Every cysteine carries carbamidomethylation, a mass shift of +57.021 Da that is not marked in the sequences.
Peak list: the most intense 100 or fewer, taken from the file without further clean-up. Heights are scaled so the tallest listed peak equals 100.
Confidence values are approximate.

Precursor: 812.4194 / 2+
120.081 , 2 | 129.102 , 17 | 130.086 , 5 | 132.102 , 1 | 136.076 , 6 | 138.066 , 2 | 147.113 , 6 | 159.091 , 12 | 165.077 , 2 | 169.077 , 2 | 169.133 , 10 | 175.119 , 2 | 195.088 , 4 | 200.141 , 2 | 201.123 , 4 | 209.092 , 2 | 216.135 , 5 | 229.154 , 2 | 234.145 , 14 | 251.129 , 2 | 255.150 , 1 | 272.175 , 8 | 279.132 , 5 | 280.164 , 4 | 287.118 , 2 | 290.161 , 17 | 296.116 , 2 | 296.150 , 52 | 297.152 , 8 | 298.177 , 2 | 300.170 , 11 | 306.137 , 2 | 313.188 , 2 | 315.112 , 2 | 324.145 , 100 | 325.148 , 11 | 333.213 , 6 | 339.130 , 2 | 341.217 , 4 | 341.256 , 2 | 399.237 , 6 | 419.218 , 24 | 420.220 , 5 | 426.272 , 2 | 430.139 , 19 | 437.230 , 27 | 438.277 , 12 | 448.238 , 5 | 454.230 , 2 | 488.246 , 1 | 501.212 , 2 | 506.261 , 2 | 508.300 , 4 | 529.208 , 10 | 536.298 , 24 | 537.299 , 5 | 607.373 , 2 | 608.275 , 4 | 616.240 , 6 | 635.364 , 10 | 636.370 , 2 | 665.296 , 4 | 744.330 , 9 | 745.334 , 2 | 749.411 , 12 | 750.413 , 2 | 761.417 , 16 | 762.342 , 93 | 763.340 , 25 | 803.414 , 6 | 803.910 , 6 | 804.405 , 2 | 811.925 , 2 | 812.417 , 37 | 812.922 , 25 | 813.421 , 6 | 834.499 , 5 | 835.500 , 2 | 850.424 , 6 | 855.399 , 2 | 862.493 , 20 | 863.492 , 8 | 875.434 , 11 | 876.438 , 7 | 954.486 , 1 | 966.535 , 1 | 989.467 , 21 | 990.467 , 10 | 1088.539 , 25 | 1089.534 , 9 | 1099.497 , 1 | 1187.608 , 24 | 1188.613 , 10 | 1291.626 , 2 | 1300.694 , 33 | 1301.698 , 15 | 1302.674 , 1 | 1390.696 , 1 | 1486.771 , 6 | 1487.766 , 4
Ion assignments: y1 +K (147.113); y2 +S (234.145); y3 +V (333.213); y4 +D (448.238); y5 +C (608.275); y6 +G (665.296); y7 +P (762.342); y8 +I (875.434); y9 +N (989.467); y10 +V (1088.539); y11 +V (1187.608); y12 +L (1300.694); y13 +W (1486.771); b2 +HW (324.145); b3 +L (437.230); b4 +V (536.298); b5 +V (635.364); b6 +N (749.411); b7 +I (862.493); b11 (1291.626); b12 +V (1390.696); y1-H2O (129.102); y1-NH3 (130.086); y2-H2O (216.135); y7-H2O (744.330); b2-H2O (306.137); b3-H2O (419.218); a2 (296.150); a4 (508.300); a5 (607.373); a7 (834.499); precursor-H2O++ (803.414); precursor-NH3++ (803.910); precursor++ (812.417); int. WL-CO (272.175); int. WL (300.170); int. VVN (313.188); int. PGC (315.112); int. WLV (399.237); int. LVVN (426.272); int. PGCD (430.139); int. PGCDV (529.208); int. PGCDVS (616.240); immonium W (159.091); a2 iso1 (297.152); b2 iso1 (325.148); b3-H2O iso1 (420.220); b4 iso1 (537.299); b5 iso1 (636.370); y7-H2O iso1 (745.334); b6 iso1 (750.413); y7 iso1 (763.340); precursor-NH3++ iso1 (804.405); precursor++ iso1 (812.922); precursor++ iso2 (813.421); a7 iso1 (835.500); b7 iso1 (863.492); y8 iso1 (876.438); y9 iso1 (990.467); y10 iso1 (1089.534); y11 iso1 (1188.613); y12 iso1 (1301.698); y13 iso1 (1487.766)
Interpretation: HWLVVNIPGCDVSK
ID confidence: 0.99
Elemental formula: C73H114N20O20S
Precursor mass error: +0.2 ppm
Bond coverage: 13 of 13
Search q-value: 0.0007
Species: Nematostella vectensis
Specificity: one end was not made by the enzyme
Order taken from the database: none

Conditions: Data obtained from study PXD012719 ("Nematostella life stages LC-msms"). Sample from Nematostella vectensis. enzyme=trypsin. The instrument was Q Exactive, and the fragmentation method was HCD.